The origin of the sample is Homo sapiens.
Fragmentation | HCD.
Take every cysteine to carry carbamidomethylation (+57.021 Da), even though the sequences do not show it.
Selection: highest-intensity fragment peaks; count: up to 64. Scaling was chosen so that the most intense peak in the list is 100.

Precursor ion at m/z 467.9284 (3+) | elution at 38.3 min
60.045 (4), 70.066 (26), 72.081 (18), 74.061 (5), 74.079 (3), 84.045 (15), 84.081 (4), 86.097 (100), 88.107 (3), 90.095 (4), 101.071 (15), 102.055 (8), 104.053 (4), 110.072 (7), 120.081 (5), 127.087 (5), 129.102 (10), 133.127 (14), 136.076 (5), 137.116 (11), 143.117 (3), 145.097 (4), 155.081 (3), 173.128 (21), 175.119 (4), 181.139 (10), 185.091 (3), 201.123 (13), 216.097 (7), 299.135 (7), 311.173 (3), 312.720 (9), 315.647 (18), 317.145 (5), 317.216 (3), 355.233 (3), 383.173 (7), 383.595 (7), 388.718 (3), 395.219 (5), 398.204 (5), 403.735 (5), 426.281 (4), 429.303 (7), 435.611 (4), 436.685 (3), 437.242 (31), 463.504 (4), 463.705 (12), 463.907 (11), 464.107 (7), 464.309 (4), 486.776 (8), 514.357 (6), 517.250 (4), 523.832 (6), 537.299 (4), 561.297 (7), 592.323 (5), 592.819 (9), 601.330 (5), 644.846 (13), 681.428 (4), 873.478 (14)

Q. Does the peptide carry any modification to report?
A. None to report.

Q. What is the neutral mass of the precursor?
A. (m/z − 1.00728) × 3 = 1400.763 Da.

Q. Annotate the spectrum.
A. 175.119 (y(1)), 561.297 (y(5)), 388.718 (y(7)^2+), 873.478 (y(8)), 437.242 (y(8)^2+), 486.776 (y(9)^2+), 537.299 (y(10)^2+), 601.330 (y(11)^2+), 644.846 (y(12)^2+), 201.123 (b(2)), 592.323 (y(11)-H2O^2+), 592.819 (y(11)-NH3^2+), 311.173 (b(3)-H2O), 173.128 (a(2)), 185.091 (internal PS), 216.097 (internal SQ), 299.135 (internal SQT-H2O), 317.145 (internal SQT), 60.045 (imm(S)), 70.066 (imm(P)), 72.081 (imm(V)), 74.061 (imm(T)), 84.045 (imm(E-H2O)), 84.081 (imm(K-NH3)), 86.097 (imm(L/I)), 101.071 (imm(Q)), 102.055 (imm(E))

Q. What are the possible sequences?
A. LSQTVPSKGELSR [99%]

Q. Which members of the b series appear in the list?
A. b2.

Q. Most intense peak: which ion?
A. The m/z 86.097 peak is imm(L/I), meaning the immonium ion of leucine or isoleucine.

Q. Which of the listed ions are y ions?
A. y1, y5, y7, y8, y9, y10, y11 and y12.

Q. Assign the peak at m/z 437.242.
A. m/z 437.242 is identified as y(8)^2+, representing the last 8 residues (PSKGELSR), charge 2+.